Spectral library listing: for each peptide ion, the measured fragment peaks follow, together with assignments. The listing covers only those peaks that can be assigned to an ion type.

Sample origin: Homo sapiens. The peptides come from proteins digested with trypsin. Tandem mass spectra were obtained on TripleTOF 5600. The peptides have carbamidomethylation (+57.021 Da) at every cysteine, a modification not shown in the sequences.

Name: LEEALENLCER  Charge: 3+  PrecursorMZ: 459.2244
86.098(0.499) [Imm-L/I]
102.056(0.165) [Imm-E]
133.044(0.091) [Imm-C(cam)]
157.132(0.221) [internal AL-CO]
175.120(0.096) [y1]
185.130(0.113) [internal AL]
215.141(0.157) [a2]
304.162(0.195) [y2]
330.131(0.104) [internal EEA]
372.180(0.096) [b3]
425.207(0.104) [b4-H2O]
443.220(0.328) [b4]
447.171(0.060) [y3-NH3]
464.193(1.000) [y3]
538.291(0.060) [b5-H2O]
556.299(0.177) [b5]
577.266(0.130) [y4]
674.302(0.174) [y5-NH3]
685.351(0.074) [b6]
691.310(0.324) [y5]
799.374(0.315) [b7]
802.360(0.069) [y6-H2O]
803.340(0.220) [y6-NH3]
Confidence in the match: confident, 99%

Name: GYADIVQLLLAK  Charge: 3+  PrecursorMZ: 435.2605
86.095(0.293) [Imm-L/I]
101.070(0.102) [Imm-Q]
136.074(0.179) [Imm-Y]
147.111(0.114) [y1]
193.096(0.733) [a2]
199.180(0.076) [internal LL-CO]
221.089(0.348) [b2]
227.174(0.113) [internal LL]
229.117(0.076) [internal DI]
292.126(0.092) [b3]
331.235(0.448) [y3]
341.219(0.079) [internal IVQ]
355.234(0.076) [internal QLL]
389.149(0.066) [b4-H2O]
399.223(0.095) [internal ADIV]
407.152(0.345) [b4]
502.234(0.142) [b5-H2O]
557.406(1.000) [y5]
668.422(0.435) [y6-NH3]
685.473(0.900) [y6]
747.372(0.229) [b7]
784.525(0.258) [y7]
860.459(0.076) [b8]
897.626(0.117) [y8]
Confidence in the match: confident, 99%